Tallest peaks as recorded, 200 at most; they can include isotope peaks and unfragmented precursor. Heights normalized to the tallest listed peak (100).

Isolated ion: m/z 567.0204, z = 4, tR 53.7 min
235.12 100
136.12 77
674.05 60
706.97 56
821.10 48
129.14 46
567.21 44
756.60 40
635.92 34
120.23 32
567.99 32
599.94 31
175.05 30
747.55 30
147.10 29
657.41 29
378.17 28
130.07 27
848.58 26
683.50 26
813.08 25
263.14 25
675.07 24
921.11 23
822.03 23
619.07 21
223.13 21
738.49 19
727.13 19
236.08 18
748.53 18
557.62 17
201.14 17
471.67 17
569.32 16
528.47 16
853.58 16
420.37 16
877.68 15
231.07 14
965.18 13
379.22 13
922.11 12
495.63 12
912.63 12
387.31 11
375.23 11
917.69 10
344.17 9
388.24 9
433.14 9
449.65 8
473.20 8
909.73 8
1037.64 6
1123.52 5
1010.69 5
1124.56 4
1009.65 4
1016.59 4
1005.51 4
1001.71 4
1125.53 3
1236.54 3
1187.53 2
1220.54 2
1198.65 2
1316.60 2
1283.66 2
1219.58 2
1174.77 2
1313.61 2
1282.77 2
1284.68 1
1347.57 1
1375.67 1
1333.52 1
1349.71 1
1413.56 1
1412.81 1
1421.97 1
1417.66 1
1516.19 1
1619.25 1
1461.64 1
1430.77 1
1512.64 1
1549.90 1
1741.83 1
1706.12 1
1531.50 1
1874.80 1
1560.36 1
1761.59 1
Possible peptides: {"YSSSSLFEQLEEKTKECEK": "99%"}
Modifications: none; Formula: C97H153N23O37S; Calculated mass: 2264.0518 Da; Error: +0.3 ppm; Intensity explained: 38%; Cleavages seen: 8 of 18; Neutral mass: 2264.052 Da; Stretches of unproven order: Y1-S4, E8-Q9, K13-E18
Assigned peaks:
147.10	y1
433.14	y7 2+
1123.52	y9
375.23	y9 3+
1236.54	y10
619.07	y10 2+
747.55	y12 2+
821.10	y13 2+
877.68	y14 2+
921.11	y15 2+
706.97	b18 3+
129.14	y1-H2O
674.05	y11-H2O 2+
738.49	y12-H2O 2+
223.13	a2
635.92	b11 2+ or y5
120.23	F immonium
136.12	Y immonium

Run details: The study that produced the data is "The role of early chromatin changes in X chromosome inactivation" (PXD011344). Sample from Mus musculus. Conditions of this sample: strain: TX1072 female embryonic stem cell line or derived clone; material: embryonic stem cell nuclear extract; extract: anti-FLAG immunoprecipitation, on-bead digest. The digest was prepared with trypsin. Spectra from Orbitrap Fusion, fragmentation method HCD. Expect fragment mass errors of up to 0.5 m/z.